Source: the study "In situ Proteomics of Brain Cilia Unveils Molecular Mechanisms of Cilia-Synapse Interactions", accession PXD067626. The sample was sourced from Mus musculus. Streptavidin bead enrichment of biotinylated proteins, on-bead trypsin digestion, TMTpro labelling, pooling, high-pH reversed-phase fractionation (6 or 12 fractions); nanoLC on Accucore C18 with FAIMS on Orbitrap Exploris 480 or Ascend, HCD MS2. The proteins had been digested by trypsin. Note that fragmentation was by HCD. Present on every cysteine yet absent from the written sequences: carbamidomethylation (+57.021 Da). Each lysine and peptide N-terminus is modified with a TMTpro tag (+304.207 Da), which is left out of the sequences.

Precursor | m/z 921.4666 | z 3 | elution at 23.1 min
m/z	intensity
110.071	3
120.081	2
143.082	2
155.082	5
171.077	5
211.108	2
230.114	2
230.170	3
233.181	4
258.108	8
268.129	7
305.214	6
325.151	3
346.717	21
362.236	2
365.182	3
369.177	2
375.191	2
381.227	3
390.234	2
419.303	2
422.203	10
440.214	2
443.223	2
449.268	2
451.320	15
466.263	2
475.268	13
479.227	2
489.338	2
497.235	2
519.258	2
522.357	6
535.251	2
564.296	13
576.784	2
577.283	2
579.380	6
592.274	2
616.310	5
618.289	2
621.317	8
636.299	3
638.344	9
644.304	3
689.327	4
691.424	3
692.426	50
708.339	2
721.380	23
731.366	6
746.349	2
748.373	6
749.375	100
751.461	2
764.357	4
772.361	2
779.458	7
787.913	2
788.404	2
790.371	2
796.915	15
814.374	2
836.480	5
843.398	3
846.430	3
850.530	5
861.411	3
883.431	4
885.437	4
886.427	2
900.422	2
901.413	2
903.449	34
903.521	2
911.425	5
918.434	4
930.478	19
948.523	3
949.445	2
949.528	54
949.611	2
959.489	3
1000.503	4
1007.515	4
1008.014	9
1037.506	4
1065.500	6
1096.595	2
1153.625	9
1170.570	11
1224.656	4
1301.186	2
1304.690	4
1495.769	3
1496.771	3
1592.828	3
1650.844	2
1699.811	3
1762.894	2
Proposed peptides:
#1 GSDGQPGPP[+15.9949]GPP[+15.9949]GTAGFP[+15.9949]GSP[+15.9949]GAK [likely, 70%]
#2 another sequence or form [unlikely, 30%]
Precursor neutral mass: 2761.378 Da
Peaks accounted for:
120.081	imm F
143.082	internal P[+15.9949]G-CO
155.082	internal PG
171.077	internal P[+15.9949]G
211.108	internal PP[+15.9949]
230.114	internal GTA
258.108	internal P[+15.9949]GS
268.129	internal GPP[+15.9949]
305.214	whole tag
325.151	internal GPP[+15.9949]G
346.717	y4 2+
362.236	b1
365.182	internal PGPP[+15.9949]
369.177	internal PP[+15.9949]GT
381.227	y5-H2O 2+
390.234	y5 2+
422.203	internal PGPP[+15.9949]G
440.214	internal PP[+15.9949]GTA
449.268	b2
451.320	y1
466.263	y7-H2O 2+
475.268	y7 2+
497.235	internal PP[+15.9949]GTAG
519.258	internal PGPP[+15.9949]GP
522.357	y2
535.251	internal PP[+15.9949]GPP[+15.9949]G
564.296	b3
579.380	y3
621.317	b4
692.426	y4
721.380	a5
731.366	b5-H2O
749.375	b5
779.458	y5
787.913	y14-H2O 2+
788.404	y14-NH3 2+
796.915	y14 2+
836.480	y6
846.430	b6
885.437	b7-H2O
886.427	b7-NH3
903.449	b7
930.478	y17 2+
949.528	y7
1000.503	b8
1007.515	y19 2+
1008.014	y19 2+ 13C
1096.595	y8
1153.625	y9
1170.570	b10
1224.656	y10
1495.769	y13
1496.771	y13 13C
1592.828	y14
1762.894	y16